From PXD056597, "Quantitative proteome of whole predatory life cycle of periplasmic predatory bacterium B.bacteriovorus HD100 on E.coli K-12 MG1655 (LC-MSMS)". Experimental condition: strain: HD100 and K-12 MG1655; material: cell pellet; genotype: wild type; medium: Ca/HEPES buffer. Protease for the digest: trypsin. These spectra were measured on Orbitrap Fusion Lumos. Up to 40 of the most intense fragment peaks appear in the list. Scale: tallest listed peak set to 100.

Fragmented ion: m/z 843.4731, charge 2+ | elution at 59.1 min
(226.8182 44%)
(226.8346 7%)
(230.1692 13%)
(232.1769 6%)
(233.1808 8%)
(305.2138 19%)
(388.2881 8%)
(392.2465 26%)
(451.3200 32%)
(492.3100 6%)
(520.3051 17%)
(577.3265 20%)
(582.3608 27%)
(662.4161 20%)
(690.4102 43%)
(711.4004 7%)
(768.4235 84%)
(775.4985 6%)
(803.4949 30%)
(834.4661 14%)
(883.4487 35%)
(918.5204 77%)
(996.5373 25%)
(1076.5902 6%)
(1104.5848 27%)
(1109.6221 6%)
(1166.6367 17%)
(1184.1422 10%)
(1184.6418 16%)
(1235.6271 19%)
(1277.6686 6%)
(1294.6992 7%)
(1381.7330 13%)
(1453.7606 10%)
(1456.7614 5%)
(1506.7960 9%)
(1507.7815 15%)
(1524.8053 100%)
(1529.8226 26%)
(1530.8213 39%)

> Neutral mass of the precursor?
(m/z − 1.00728) × 2 = 1684.932 Da.

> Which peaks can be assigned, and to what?
305.2138 intact tag; 392.2465 b_1; 451.3200 y_1; 492.3100 a_2; 520.3051 b_2; 577.3265 b_3; 582.3608 y_2; 662.4161 a_4; 690.4102 b_4; 711.4004 y_3; 768.4235 y_4; 775.4985 a_5; 803.4949 b_5; 834.4661 p-H2O++; 883.4487 y_5; 918.5204 b_6; 996.5373 y_6; 1076.5902 a_8; 1104.5848 b_8; 1109.6221 y_7; 1166.6367 y_8; 1235.6271 b_9; 1277.6686 y_9-NH3; 1294.6992 y_9

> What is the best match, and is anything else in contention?
[TMTpro]-SQGLIDGEMK[TMTpro]
Reliability: 0.99